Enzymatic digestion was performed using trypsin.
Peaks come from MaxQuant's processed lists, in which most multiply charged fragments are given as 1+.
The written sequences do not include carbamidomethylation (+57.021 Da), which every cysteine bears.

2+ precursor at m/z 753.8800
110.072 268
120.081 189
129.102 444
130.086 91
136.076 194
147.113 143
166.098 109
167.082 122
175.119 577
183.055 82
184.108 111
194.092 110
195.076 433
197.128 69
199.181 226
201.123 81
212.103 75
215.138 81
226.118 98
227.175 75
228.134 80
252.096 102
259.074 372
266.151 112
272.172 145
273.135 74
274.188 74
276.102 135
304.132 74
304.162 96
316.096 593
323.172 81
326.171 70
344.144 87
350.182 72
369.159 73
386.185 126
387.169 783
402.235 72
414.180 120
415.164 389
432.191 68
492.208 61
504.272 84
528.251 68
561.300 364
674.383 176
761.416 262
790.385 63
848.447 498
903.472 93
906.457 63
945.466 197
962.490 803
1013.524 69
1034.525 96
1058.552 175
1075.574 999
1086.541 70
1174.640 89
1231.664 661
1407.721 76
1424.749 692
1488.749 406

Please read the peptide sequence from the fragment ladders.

The precursor at m/z 753.8800 with charge 2+ has a neutral mass of 1505.745 Da.

Series: y; read from: C-terminus; start: water plus a proton (19.018):
y1 175.119: +156.101 = R
y2 304.162: +129.043 = E
y4 504.272: +200.110 = a gap that could be L/I + S, or T + V
y5 561.300: +57.028 = G
y6 674.383: +113.083 = L/I
y7 761.416: +87.033 = S
y8 848.447: +87.031 = S
y9 962.490: +114.043 = N
y10 1075.574: +113.084 = L/I
y11 1174.640: +99.066 = V
y12 1231.664: +57.024 = G
From the last y ion to the whole peptide (MH+): 275.09 = a gap that could be M(+15.99) + Q

b ladder, read from the N-terminal end, beginning with a proton (1.007):
b2 276.102: +275.095 = a gap that could be M(+15.99) + Q
b ion 432.191: +156.089 = a gap that could be R, or G + V

Together the steps give [275.095 Da]GVLNSSLG[200.110 Da]ER, with each open stretch written as its mass. Each L may be isoleucine.

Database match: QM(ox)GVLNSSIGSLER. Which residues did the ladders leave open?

QM(ox) accounts for the 275.095 gap (calc. 275.094).
SL accounts for the 200.110 gap (calc. 200.116).
Its calculated mass is 1505.751 Da, and the precursor gives 1505.745.

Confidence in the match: 0.99
Fragment ions:
175.119 → y1
304.162 → y2
504.272 → y4
561.300 → y5
674.383 → y6
761.416 → y7
848.447 → y8
962.490 → y9
1075.574 → y10
1174.640 → y11
1231.664 → y12
276.102 → b2
432.191 → b4
945.466 → y9-NH3
1058.552 → y10-NH3
212.103 → b2-CH4SO
259.074 → b2-NH3
316.096 → b3-NH3
414.180 → b4-H2O
415.164 → b4-NH3
528.251 → b5-NH3
201.123 → internal SI
228.134 → internal LN
304.132 → internal M(ox)GV